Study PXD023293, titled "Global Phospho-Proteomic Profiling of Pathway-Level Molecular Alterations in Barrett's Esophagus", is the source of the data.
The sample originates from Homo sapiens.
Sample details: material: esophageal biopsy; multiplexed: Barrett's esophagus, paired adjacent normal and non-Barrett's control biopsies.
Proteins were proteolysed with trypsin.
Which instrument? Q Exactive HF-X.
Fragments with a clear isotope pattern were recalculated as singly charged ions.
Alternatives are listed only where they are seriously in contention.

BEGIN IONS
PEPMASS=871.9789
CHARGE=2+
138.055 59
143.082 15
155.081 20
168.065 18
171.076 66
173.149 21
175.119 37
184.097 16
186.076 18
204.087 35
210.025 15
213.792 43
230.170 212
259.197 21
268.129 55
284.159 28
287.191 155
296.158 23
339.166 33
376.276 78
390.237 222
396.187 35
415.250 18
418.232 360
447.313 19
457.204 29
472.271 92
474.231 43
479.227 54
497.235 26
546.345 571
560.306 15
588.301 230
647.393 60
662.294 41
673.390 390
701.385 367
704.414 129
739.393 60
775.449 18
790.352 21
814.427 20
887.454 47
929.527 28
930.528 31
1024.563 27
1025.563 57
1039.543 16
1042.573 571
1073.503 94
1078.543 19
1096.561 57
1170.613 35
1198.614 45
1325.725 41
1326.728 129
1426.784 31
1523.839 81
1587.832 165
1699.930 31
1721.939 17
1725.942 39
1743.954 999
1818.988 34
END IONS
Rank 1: [TMT6plex]-GMP[Oxidation]GLP[Oxidation]GPAGTP[Oxidation]GK[TMT6plex]
Probability: 75%
Could also be: none of these, 25%
Measured neutral mass: 1741.943 Da
Fragment matches: y3 546.35, y9 1042.57, a5 673.39, b5 701.39, b2 418.23, b4 588.30, a2 390.24, whole tag 230.17, b1 287.19, y5 704.41, y1 376.28, internal-P[Oxidation]G 171.08, y4 647.39, b10 1096.56, internal-P[Oxidation]GP 268.13, y12 1325.73, internal-P[Oxidation]GPAG 396.19, internal-P[Oxidation]GPA 339.17, y8 13C 930.53, internal-P[Oxidation]GL 284.16, y8 929.53, y9-H2O 1024.56, internal-P[Oxidation]GPAGT 497.24, a1 259.20, internal-GP 155.08, b6 814.43, y6 775.45, b9 1039.54, a4 560.31, internal-P[Oxidation]G-CO 143.08